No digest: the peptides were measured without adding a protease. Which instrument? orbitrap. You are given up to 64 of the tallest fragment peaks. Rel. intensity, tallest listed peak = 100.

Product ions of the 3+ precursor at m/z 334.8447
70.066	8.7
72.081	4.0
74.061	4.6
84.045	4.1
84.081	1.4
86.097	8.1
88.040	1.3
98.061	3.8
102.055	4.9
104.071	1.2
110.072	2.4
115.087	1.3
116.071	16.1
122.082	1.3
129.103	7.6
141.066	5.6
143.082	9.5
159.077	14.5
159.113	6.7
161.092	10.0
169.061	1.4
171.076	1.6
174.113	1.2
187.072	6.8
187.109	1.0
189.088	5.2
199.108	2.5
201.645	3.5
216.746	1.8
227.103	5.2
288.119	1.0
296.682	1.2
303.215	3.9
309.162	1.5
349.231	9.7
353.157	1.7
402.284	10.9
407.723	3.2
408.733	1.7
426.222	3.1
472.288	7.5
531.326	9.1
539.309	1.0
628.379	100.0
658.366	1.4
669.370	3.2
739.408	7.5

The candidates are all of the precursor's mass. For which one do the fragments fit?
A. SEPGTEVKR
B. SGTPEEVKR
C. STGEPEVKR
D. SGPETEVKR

STGEPEVKR, option C.

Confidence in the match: 95%
Matched peaks: y2 at 303.215 | y3 at 402.284 | y3 2+ at 201.645 | y4 at 531.326 | y5 at 628.379 | y7 2+ at 407.723 | b2 at 189.088 | y6-H2O at 739.408 | b2-H2O at 171.076 | a2 at 161.092 | internal TG-H2O at 141.066 | internal TG at 159.077 | internal GE-H2O at 169.061 | internal GE at 187.072 | internal EP-CO at 199.108 | internal EP at 227.103 | internal TGE at 288.119 | imm P at 70.066 | imm V at 72.081 | imm T at 74.061 | imm E-H2O at 84.045 | imm K-NH3 at 84.081 | imm E at 102.055